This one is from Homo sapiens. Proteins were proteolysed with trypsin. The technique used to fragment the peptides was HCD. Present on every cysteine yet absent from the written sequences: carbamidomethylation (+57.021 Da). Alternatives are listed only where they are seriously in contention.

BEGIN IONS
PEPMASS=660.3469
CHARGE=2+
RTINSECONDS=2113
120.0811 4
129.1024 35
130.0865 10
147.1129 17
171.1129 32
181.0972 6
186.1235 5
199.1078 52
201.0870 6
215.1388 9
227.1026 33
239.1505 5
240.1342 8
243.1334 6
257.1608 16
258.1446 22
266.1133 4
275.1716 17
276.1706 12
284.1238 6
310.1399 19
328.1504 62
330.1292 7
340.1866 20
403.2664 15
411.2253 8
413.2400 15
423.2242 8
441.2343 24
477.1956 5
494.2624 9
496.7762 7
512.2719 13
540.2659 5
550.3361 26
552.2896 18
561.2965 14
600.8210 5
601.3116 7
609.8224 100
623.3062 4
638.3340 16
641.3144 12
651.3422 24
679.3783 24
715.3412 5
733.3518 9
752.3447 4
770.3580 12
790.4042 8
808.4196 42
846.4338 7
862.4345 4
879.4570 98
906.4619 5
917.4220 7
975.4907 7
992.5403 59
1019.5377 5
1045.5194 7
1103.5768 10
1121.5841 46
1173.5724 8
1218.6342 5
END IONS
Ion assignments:
y1 +K: 147.1129
y2 +Q: 275.1716
y3 +K: 403.2664
y4 +F: 550.3361
y5 +E: 679.3783
y6 +E: 808.4196
y7 +A: 879.4570
y8 +L: 992.5403
y8^2: 496.7762
y9 +E: 1121.5841
y9^2: 561.2965
y10 +P: 1218.6342
y10^2: 609.8224
b2 +TP: 199.1078
b3 +E: 328.1504
b4 +L: 441.2343
b5 +A: 512.2719
b6 +E: 641.3144
b7 +E: 770.3580
b8 +F: 917.4220
b9 +K: 1045.5194
b10 +Q: 1173.5724
y1-H2O: 129.1024
y1-NH3: 130.0865
y2-H2O: 257.1608
y2-NH3: 258.1446
y6-H2O: 790.4042
y7-NH3: 862.4345
y9-H2O: 1103.5768
y9-H2O^2: 552.2896
y10-H2O^2: 600.8210
y10-NH3^2: 601.3116
b2-H2O: 181.0972
b3-H2O: 310.1399
b4-H2O: 423.2242
b5-H2O: 494.2624
b6-H2O: 623.3062
b7-H2O: 752.3447
a2: 171.1129
a4: 413.2400
parent-H2O^2: 651.3422
internal AE: 201.0870
internal EL-CO: 215.1388
internal PE: 227.1026
internal EL: 243.1334
internal FK: 276.1706
internal AEE: 330.1292
internal PEL: 340.1866
internal PELA: 411.2253
internal AEEF: 477.1956
internal PELAE: 540.2659
immonium F: 120.0811
Peptide candidates:
#1 TPELAEEFKQK: 99%
Modified residues: none; Molecular formula: C59H94N14O20; Mass error: +1.8 ppm; Bond coverage: 10 of 10; Observed mass: 1318.679 Da; Order not shown by the fragments: none